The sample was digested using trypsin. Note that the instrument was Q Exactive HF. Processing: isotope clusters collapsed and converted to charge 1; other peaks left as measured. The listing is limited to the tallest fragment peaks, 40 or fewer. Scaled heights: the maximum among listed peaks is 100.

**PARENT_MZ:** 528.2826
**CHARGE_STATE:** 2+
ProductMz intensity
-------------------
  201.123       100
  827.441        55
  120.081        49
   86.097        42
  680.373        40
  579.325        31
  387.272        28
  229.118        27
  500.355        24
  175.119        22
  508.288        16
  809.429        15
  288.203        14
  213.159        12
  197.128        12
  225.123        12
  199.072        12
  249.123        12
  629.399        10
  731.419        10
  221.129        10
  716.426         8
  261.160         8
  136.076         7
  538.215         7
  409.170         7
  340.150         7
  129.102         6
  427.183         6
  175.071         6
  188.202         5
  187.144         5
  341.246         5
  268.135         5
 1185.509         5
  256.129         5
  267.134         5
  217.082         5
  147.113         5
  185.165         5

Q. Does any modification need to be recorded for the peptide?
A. No, none to report.

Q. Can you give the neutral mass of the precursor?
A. Evaluating 2 × (m/z − 1.00728) gives 1054.551 Da.

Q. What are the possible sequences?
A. DIFTASVFR
Confidence in the match: 90%

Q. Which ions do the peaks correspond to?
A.
- a2, 201.123
- y7, 827.441
- imm(F), 120.081
- imm(L/I), 86.097
- y6, 680.373
- y5, 579.325
- b2, 229.118
- y1, 175.119
- y4, 508.288
- y7-H2O, 809.429
- internal-FT, 249.123
- internal-FT-CO, 221.129
- internal-IF, 261.160

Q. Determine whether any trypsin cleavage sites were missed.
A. The peptide contains none.

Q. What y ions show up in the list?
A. y1, y4, y5, y6 and y7.

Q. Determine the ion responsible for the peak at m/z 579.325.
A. m/z 579.325, ion y5, the last 5 residues (ASVFR), charge 1+.

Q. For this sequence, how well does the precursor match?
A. The deviation from the calculated m/z of 528.2796 is +5.6 ppm.